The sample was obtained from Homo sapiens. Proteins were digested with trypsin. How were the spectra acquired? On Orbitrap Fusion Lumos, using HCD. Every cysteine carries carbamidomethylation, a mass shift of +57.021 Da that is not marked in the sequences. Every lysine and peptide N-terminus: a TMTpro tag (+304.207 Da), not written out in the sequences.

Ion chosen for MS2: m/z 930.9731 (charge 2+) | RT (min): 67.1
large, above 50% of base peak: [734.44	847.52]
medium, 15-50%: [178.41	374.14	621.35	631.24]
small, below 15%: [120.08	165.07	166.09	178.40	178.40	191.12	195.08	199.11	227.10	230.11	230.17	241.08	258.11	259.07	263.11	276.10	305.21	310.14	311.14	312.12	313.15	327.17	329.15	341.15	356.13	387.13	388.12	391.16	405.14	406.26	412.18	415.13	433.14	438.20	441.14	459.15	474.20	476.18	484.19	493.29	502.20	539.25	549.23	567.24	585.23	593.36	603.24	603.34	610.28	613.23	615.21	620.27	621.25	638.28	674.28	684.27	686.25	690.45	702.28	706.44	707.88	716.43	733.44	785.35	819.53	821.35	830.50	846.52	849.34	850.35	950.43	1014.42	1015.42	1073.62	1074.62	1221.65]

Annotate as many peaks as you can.
166.09 (y1 +F) | 313.15 (y2 +F) | 1014.42 (y8) | 406.26 (b1 +T) | 493.29 (b2 +S) | 621.35 (b3 +Q) | 734.44 (b4 +L) | 847.52 (b5 +I) | 1073.62 (b7 +PE) | 950.43 (y8-64) | 603.34 (b3-18) | 716.43 (b4-18) | 830.50 (b5-17) | 593.36 (a3) | 706.44 (a4) | 819.53 (a5) | 199.11 (int PE-28) | 227.10 (int PE) | 230.11 (int QE-28) | 258.11 (int QE) | 276.10 (int M(ox)Q) | 311.14 (int QEA-18) | 329.15 (int QEA) | 356.13 (int PEM(ox)-18) | 374.14 (int PEM(ox)) | 387.13 (int EM(ox)Q-18) | 405.14 (int EM(ox)Q) | 476.18 (int M(ox)QEA) | 502.20 (int PEM(ox)Q) | 631.24 (int PEM(ox)QE) | 702.28 (int PEM(ox)QEA) | 120.08 (F immonium) | 305.21 (intact tag) | 1015.42 (y8+i) | 1074.62 (b7+i)

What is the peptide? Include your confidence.
TSQLIPEM(ox)QEAFF
Confidence: 99%